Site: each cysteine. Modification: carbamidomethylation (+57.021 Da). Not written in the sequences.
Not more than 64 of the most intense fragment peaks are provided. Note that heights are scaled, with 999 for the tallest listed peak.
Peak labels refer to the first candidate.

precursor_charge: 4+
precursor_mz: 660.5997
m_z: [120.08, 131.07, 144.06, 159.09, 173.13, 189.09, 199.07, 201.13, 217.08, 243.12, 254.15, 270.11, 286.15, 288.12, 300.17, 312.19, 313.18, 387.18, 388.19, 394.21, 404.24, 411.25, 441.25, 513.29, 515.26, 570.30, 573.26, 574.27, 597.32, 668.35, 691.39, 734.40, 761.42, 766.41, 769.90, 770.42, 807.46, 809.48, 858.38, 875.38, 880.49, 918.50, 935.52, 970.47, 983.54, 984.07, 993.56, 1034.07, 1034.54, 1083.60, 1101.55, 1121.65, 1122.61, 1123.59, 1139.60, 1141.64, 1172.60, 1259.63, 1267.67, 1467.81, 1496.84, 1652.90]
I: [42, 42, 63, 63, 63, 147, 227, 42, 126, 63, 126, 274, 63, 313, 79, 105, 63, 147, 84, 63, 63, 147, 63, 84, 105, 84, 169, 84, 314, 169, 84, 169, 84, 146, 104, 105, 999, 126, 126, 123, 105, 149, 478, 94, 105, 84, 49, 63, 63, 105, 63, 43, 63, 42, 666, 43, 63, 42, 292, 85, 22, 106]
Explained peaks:
m/z 189.09: a2
m/z 199.07: b2-H2O
m/z 217.08: b2
m/z 270.11: b3-H2O
m/z 286.15: internal-VW
m/z 288.12: b3
m/z 300.17: internal-LW
m/z 387.18: b4
m/z 394.21: y3-NH3
m/z 404.24: y6++
m/z 411.25: y3
m/z 573.26: b5
m/z 597.32: y4
m/z 734.40: y12++
m/z 761.42: y13-NH3++
m/z 769.90: y13++
m/z 807.46: y6
m/z 875.38: b9
m/z 918.50: y7-NH3
m/z 935.52: y7
m/z 970.47: b10-H2O
m/z 983.54: y18++
m/z 1034.07: y19++
m/z 1101.55: b11
m/z 1139.60: y9
m/z 1172.60: b12
m/z 1259.63: b13
m/z 1267.67: y10
m/z 1467.81: y12
ID: DTAVWTGGSILASLQGFQPLWVHR
Chance of being right: 0.99
Modified residues: none; Calculated monoisotopic mass: 2638.3656 Da; Precursor mass error: +1.5 ppm; Backbone bonds with an ion: 15 of 23; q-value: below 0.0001; Order not fixed by the main ion series: D1-T2, G7-S9, G16-F17, P19-L20, V22-R24

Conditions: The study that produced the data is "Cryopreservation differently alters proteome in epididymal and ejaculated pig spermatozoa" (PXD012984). This one is from Sus scrofa domesticus. Sample conditions: material: spermatozoa. Protease: trypsin. Mass spectrometer: TripleTOF 5600.